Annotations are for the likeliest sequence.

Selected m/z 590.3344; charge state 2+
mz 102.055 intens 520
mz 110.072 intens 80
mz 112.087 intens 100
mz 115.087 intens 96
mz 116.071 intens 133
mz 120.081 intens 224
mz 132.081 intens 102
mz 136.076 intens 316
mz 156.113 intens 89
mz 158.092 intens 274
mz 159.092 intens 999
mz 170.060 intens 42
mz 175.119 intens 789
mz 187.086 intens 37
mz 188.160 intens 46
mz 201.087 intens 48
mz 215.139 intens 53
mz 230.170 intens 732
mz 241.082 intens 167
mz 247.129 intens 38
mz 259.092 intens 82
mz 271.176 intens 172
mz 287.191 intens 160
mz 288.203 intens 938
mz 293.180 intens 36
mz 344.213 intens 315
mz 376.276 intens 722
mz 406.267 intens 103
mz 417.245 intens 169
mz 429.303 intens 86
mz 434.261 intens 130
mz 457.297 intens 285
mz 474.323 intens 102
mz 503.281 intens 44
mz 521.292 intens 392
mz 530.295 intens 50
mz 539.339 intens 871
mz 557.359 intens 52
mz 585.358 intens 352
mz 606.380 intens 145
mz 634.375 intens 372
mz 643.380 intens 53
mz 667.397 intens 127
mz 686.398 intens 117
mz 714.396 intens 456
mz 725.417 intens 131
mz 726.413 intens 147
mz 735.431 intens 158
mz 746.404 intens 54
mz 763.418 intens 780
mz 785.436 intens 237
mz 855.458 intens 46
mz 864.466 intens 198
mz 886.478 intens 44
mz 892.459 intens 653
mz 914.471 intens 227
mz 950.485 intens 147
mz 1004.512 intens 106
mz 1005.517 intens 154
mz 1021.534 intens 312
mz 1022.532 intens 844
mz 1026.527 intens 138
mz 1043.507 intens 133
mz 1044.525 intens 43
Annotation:
* 102.055 = imm(E)
* 112.087 = imm(R-NH3)
* 120.081 = imm(F)
* 158.092 = y1-NH3
* 175.119 = y1
* 230.170 = cleaved tag
* 271.176 = y2-NH3
* 287.191 = b1
* 288.203 = y2
* 406.267 = a2
* 417.245 = y3
* 434.261 = b2
* 503.281 = b3-H2O
* 521.292 = b3
* 606.380 = a4
* 634.375 = b4
* 746.404 = y6
* 763.418 = b5
* 864.466 = a6
* 892.459 = b6
Candidates, best first: {"[+229.1629]-GFSLEELR": "99%"}
Mass error: +3.7 ppm | Matched intensity: 44% | Bonds covered: 7 of 7 | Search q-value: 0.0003 | From protein: Large ribosomal subunit protein eL13 (RPL13, P26373)
Probable co-eluting peptide: [+229.1629]-NLQEAEEWYK[+229.1629]/3 at m/z 589.98, with y1 376.276, b2 457.297, y2 539.339, b3 585.358, b4 714.396, y3 725.417, b5 785.436, b6 914.471

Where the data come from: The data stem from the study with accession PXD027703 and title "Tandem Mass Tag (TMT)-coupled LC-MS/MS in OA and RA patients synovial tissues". Taxon: Homo sapiens. Recorded for this sample: run type: fraction series; material: synovial tissue; mixed groups: rheumatoid arthritis pools and osteoarthritis pools; extract: high pH reversed-phase peptide fraction. Digested with trypsin. Instrument: Q Exactive, HCD.